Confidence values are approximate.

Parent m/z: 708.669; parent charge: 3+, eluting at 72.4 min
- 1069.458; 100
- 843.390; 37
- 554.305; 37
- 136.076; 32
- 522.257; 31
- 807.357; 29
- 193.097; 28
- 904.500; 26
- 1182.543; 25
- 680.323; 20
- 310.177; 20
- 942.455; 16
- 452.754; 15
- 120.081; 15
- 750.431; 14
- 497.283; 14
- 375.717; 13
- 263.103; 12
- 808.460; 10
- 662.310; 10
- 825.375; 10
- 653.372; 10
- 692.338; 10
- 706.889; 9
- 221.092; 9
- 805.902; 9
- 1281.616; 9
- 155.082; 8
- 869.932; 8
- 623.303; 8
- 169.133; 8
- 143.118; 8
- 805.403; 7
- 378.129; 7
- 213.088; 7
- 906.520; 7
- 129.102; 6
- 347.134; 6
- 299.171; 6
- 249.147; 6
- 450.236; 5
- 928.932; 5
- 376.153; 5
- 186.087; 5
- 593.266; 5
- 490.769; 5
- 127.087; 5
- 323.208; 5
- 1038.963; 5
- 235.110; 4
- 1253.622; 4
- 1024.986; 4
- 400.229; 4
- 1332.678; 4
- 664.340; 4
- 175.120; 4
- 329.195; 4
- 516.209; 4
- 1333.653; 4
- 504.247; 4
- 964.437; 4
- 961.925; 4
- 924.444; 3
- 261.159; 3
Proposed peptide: GREYSVDFDIVYGTPDYK (99%)
Modifications: none
Formula: C97H138N22O32
Monoisotopic mass: 2122.9848 Da
Intensity explained: 62%
Bonds covered: 10 of 17
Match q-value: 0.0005
Order not shown by the fragments: G1-S5, F8-D9, P15-D16, Y17-K18
Marked peaks: 310.177 is y2+ | 522.257 is y4+ | 623.303 is y5+ | 680.323 is y6+ | 843.390 is y7+ | 942.455 is y8+ | 593.266 is b5+ | 692.338 is b6+ | 807.357 is b7+ | 1069.458 is b9+ | 1182.543 is b10+ | 1281.616 is b11+ | 129.102 is y1-H2O+ | 504.247 is y4-H2O+ | 662.310 is y6-H2O+ | 825.375 is y7-H2O+ | 924.444 is y8-H2O+ | 1024.986 is y17-H2O++ | 664.340 is a6+ | 1253.622 is a11+ | 193.097 is YG-CO internal | 213.088 is PD internal | 221.092 is YG internal | 235.110 is DF-CO internal | 263.103 is DF internal | 376.153 is PDY internal | 378.129 is DFD internal | 120.081 is F immonium | 136.076 is Y immonium

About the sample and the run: Digestion enzyme: trypsin. Instrument = LTQ Orbitrap Velos.